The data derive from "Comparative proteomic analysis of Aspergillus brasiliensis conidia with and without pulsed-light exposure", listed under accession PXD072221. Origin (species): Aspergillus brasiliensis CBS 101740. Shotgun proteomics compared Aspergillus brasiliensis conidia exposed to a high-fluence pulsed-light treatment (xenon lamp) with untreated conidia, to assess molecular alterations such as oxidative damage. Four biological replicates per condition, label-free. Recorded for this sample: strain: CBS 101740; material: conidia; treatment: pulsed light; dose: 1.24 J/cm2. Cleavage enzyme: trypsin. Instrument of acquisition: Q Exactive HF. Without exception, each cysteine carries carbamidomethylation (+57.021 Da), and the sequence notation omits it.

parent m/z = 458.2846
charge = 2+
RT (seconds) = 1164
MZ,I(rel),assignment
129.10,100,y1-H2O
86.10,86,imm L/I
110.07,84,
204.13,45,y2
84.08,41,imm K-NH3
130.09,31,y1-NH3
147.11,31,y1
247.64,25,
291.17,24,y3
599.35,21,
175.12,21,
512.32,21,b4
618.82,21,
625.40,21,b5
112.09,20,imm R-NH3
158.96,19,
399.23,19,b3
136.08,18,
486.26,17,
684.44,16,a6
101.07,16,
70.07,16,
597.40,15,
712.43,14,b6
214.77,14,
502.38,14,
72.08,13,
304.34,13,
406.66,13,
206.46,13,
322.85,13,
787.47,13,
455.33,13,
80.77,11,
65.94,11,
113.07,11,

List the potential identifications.
RIELISGK
Certainty: secure, 99%
Also possible: none close

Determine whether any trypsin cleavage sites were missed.
1 found, after R1.

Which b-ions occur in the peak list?
b3, b4, b5 and b6.

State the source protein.
UDP-glucose 4-epimerase (ASPBRDRAFT_190464, A0A1L9UZN8), residues 46 to 53.